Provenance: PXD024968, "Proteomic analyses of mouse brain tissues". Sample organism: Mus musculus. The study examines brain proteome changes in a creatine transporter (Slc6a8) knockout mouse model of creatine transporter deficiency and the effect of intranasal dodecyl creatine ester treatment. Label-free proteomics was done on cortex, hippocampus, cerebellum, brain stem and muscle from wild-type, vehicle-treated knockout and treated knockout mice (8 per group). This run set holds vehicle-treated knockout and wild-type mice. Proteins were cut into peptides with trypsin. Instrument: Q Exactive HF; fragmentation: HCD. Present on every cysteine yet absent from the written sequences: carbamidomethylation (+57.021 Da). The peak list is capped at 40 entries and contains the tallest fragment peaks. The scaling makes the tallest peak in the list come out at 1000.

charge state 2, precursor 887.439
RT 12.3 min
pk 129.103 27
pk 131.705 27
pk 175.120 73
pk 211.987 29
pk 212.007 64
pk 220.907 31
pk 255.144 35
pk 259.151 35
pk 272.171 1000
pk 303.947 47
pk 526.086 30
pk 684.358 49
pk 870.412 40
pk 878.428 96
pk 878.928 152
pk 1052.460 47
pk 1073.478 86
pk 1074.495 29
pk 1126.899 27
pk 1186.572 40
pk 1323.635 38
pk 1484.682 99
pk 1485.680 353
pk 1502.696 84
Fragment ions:
* 175.120 = y1
* 272.171 = y2
* 1073.478 = y10
* 1186.572 = y11
* 1323.635 = y12
* 1502.696 = b14
* 255.144 = y2-NH3
* 684.358 = b6-NH3
* 1484.682 = b14-H2O
* 1485.680 = b14-NH3
* 878.428 = parent-H2O++
* 878.928 = parent-NH3++
Proposed sequence: QKGHHIGAQSVEDDPR (prob. 90%)
Modified residues: none
Molecular formula: C73H116N26O26
Calculated monoisotopic mass: 1772.8554 Da
Explained intensity: 83%
Source protein: Nebulin (Neb, A0A571BF58)
Location: 4011-4026
Protein's organism: Mus musculus
Precursor neutral mass: 1772.863 Da
Residues whose order the peaks leave open: Q1-H4, G7-D14